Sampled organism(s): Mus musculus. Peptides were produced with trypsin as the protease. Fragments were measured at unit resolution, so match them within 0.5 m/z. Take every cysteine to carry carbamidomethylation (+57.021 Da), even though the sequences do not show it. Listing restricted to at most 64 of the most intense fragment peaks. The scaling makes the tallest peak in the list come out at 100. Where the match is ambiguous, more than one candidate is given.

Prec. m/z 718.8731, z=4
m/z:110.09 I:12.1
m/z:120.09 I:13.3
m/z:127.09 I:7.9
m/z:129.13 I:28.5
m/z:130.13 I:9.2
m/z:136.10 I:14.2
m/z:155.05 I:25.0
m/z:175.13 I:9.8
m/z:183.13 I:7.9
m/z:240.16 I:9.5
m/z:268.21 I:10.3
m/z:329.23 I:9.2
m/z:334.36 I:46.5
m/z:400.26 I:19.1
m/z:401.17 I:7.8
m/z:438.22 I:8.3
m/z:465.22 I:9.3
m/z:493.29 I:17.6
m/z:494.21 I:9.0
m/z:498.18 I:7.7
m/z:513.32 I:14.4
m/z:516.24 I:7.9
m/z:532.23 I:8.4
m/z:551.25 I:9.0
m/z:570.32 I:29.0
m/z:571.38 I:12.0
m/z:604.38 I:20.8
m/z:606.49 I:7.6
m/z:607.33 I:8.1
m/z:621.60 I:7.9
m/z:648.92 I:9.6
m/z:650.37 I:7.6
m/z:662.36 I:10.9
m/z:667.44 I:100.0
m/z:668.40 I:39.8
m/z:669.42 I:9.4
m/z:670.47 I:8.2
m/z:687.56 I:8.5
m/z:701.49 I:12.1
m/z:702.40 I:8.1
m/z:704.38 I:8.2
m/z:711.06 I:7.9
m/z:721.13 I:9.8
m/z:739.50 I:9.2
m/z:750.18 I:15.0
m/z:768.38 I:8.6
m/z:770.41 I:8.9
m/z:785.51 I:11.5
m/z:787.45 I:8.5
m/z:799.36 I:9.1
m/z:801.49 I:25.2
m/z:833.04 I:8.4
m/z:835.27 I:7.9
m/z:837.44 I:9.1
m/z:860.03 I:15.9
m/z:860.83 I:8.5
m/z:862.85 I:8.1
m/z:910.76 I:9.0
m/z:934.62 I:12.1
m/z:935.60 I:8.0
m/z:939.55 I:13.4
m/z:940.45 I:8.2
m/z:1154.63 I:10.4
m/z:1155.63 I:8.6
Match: GPAGPIGPPGPAGQPGDKGEGGSPGLPGIAGPR, 90%
Mods: none | Theoretical neutral mass: 2871.4628 Da | Cleavages seen: 12 of 32 | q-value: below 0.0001 | Source protein: Collagen alpha-1(III) chain (Col3a1, P08121) | Measured neutral mass: 2871.463 Da | Order taken from the database: G1-P2, A3-I6, G7-G10, P11-Q14, P15-S23, G25-L26, G31-P32
Assignments: 127.09: a2 | 155.05: b2 | 175.13: y1 | 329.23: y3 | 334.36: y7(2+) | 400.26: y4 | 493.29: b6 | 513.32: y5 | 532.23: b7-H2O | 570.32: y6 | 571.38: y6 isotope | 650.37: y7-NH3 | 667.44: y7 | 668.40: y7 isotope | 801.49: b10 | 837.44: y9 | 860.03: y19(2+) | 934.62: y10 | 935.60: y10 isotope | 1154.63: b14 | 1155.63: b14 isotope